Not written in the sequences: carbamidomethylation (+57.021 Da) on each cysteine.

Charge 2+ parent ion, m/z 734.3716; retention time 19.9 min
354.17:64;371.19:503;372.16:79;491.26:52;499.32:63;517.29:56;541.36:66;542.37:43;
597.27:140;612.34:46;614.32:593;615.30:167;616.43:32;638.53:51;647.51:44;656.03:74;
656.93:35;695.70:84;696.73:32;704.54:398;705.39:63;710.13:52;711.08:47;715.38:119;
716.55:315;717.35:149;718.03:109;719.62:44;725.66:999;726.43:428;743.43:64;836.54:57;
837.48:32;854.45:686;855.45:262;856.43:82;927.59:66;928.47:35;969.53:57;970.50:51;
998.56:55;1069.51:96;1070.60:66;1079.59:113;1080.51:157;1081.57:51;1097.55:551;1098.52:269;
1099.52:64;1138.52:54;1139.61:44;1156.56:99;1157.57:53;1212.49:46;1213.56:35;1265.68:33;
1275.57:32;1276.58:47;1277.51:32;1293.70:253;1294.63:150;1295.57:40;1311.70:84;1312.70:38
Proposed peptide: RVDQDELAAASHR
Conf.: 99%
Formula: C59H98N22O22
Calculated monoisotopic mass: 1466.7226 Da
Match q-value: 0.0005
Stretches of unproven order: none
Peak identities: precursor-H2O++ 725.66, y(8)+ 854.45, b(5)+ 614.32, y(10)+ 1097.55, b(3)+ 371.19, y(10)+ iso1 1098.52, y(8)+ iso1 855.45, b(12)+ 1293.70, b(5)+ iso1 615.30, y(10)-NH3+ 1080.51, b(5)-NH3+ 597.27, a(6)+ 715.38, y(10)-H2O+ 1079.59, b(11)+ 1156.56, b(10)+ 1069.51, y(12)+ 1311.70, b(7)+ 856.43, b(3)+ iso1 372.16, y(5)+ 541.36, b(10)+ iso1 1070.60, b(8)+ 927.59, b(6)+ 743.43, b(3)-NH3+ 354.17, b(4)+ 499.32, y(8)-H2O+ 836.54, y(9)+ 969.53, b(9)+ 998.56, b(11)-H2O+ 1138.52, b(11)+ iso1 1157.57, y(10)-NH3+ iso1 1081.57, b(12)-NH3+ 1276.58, y(11)+ 1212.49, y(6)+ 612.34, y(12)+ iso1 1312.70, b(8)+ iso1 928.47, y(11)+ iso1 1213.56, a(12)+ 1265.68, b(12)-H2O+ 1275.57, b(12)-NH3+ iso1 1277.51

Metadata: Species: Mycobacterium tuberculosis variant bovis BCG. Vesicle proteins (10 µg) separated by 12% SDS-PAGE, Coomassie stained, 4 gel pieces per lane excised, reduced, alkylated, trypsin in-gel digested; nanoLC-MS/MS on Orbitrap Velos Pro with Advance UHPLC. Sample conditions: strain: BCG; material: membrane vesicles; extract: SDS-PAGE in-gel tryptic digest. Digested with trypsin. The instrument was LTQ Orbitrap Velos Pro. Low-resolution MS/MS; allow 0.5 m/z on fragment masses.